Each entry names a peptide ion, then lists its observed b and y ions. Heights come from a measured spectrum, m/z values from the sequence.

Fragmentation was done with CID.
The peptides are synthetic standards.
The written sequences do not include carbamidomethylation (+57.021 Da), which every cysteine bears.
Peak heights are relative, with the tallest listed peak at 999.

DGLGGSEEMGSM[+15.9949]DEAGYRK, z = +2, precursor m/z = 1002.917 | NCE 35
466.277 28 y3
487.215 28 b6
594.336 83 y5
616.257 55 b7
630.771 28 y11++
723.378 305 y6
745.300 111 b8
759.814 55 y13++
831.840 55 y15++
838.405 166 y7
860.351 111 y16++
916.893 83 y17++
929.865 194 b18++
933.362 28 b10
945.404 999 y18++
985.441 472 y8
1129.494 55 y10
1260.535 166 y11
1282.456 139 b13
1389.577 139 y12
1411.499 28 b14

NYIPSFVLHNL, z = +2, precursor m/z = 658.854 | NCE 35
278.114 150 b2
383.204 30 y3
391.198 599 b3
415.232 10 y7++
463.758 30 y8++
496.288 20 y4
520.300 60 y9++
536.285 10 b9++
593.306 60 b10++
595.356 30 y5
601.832 30 y10++
742.425 10 y6
926.509 999 y8
934.503 10 b8
1039.594 130 y9
1071.562 10 b9

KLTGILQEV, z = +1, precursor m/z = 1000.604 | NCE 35
343.234 20 b3
375.187 30 y3
400.255 20 b4
488.271 40 y4
513.340 420 b5
626.424 529 b6
658.377 40 y6
754.482 569 b7
759.425 140 y7
872.509 160 y8
883.525 999 b8

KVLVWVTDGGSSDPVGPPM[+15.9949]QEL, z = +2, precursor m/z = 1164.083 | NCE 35
440.323 60 b4
626.402 60 b5
633.291 70 y5
725.471 170 b6
730.344 440 y6
787.365 739 y7
826.519 70 b7
886.434 30 y8
941.545 260 b8
983.487 769 y9
998.567 50 b9
1034.014 60 b20++
1055.588 70 b10
1098.514 310 y10
1142.620 60 b11
1185.546 30 y11
1229.652 90 b12
1272.578 30 y12
1329.599 40 y13
1344.679 769 b13
1386.621 220 y14
1441.732 20 b14
1501.647 70 y15
1540.801 999 b15
1597.822 509 b16
1602.695 140 y16
1694.875 40 b17
1701.764 70 y17
1887.843 120 y18
1938.963 20 b19
1986.911 20 y19

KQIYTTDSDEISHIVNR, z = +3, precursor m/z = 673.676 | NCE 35
257.161 40 b2
289.162 80 y2
317.682 20 b5++
319.690 110 y5++
363.206 100 y6++
370.245 70 b3
388.230 260 y3
419.748 70 y7++
425.719 20 b7++
469.235 20 b8++
484.270 230 y8++
501.314 330 y4
526.748 70 b9++
533.308 80 b4
541.783 70 y9++
585.299 380 y10++
591.270 60 b10++
634.356 90 b5
638.373 340 y5
642.813 150 y11++
647.812 70 b11++
691.328 20 b12++
693.336 150 y12++
725.405 400 y6
735.404 90 b6
743.860 490 y13++
759.857 200 b13++
816.399 170 b14++
825.392 529 y14++
838.489 140 y7
850.430 110 b7
865.933 40 b15++
881.934 999 y15++
922.955 60 b16++
937.463 589 b8
945.963 509 y16++
967.532 70 y8
1052.490 90 b9
1082.559 20 y9
1169.591 40 y10
1181.532 90 b10
1284.618 20 y11
1294.616 40 b11
1381.648 30 b12
1385.666 20 y12
1486.713 30 y13

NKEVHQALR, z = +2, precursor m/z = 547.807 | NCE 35
175.119 90 y1
243.145 150 b2
244.153 20 y4++
288.203 60 y2
312.682 30 y5++
359.240 130 y3
362.217 20 y6++
368.690 10 b6++
372.188 250 b3
404.209 10 b7++
426.738 80 y7++
460.751 20 b8++
471.256 220 b4
487.299 300 y4
490.785 430 y8++
608.315 160 b5
624.358 849 y5
723.426 919 y6
736.374 90 b6
807.411 50 b7
852.469 999 y7
920.495 120 b8

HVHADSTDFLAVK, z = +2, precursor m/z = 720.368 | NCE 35
237.135 170 b2
246.181 30 y2
317.218 20 y3
324.148 30 b6++
374.194 30 b3
397.226 80 y7++
430.302 10 y4
432.186 20 b8++
440.742 20 y8++
445.231 80 b4
498.256 30 y9++
505.720 110 b9++
533.774 20 y10++
560.258 130 b5
562.262 170 b10++
577.371 200 y5
597.781 310 b11++
602.304 529 y11++
647.290 130 b6
651.838 280 y12++
692.398 150 y6
748.337 20 b7
793.445 40 y7
863.364 160 b8
880.477 210 y8
995.504 230 y9
1010.433 70 b9
1066.542 320 y10
1123.517 50 b10
1194.554 200 b11
1203.600 999 y11
1293.622 80 b12
1302.669 20 y12

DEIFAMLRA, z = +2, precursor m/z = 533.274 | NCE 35
245.077 100 b2
246.156 60 y2
358.161 110 b3
359.240 70 y3
411.239 40 y7++
475.760 20 y8++
488.750 999 b8++
490.281 110 y4
505.229 140 b4
561.318 130 y5
576.266 60 b5
707.307 50 b6
708.386 290 y6
820.391 70 b7
821.470 130 y7

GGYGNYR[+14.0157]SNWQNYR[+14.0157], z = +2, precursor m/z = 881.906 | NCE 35
278.114 60 b3
335.135 40 b4
352.198 90 y2
435.199 20 b8++
449.178 60 b5
466.241 110 y3
491.230 20 y7++
576.289 30 y8++
585.260 30 b10++
594.299 180 y4
612.241 90 b6
649.289 60 b11++
657.821 110 y9++
706.311 310 b12++
714.842 50 y10++
743.353 80 y11++
780.379 220 y5
782.358 240 b7
787.842 100 b13++
824.884 100 y12++
853.395 80 y13++
869.390 60 b8
894.422 210 y6
981.454 999 y7
983.433 230 b9
1151.570 40 y8
1169.512 180 b10
1297.571 310 b11
1314.634 70 y9
1411.614 180 b12
1574.677 300 b13

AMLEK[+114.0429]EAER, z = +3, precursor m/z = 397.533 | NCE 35
175.119 140 y1
203.085 140 b2
304.162 50 y2
316.169 30 b3
344.178 50 b5++
373.693 120 y5++
375.199 100 y3
408.700 20 b6++
438.215 90 y6++
444.218 30 b7++
445.212 40 b4
494.757 999 y7++
504.241 70 y4
560.277 60 y8++

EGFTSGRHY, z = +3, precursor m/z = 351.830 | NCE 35
182.081 20 y1
266.635 80 y4++
310.151 999 y5++
334.140 270 b3
360.675 340 y6++
434.209 80 y7++
435.187 90 b4
436.704 70 b8++
462.720 10 y8++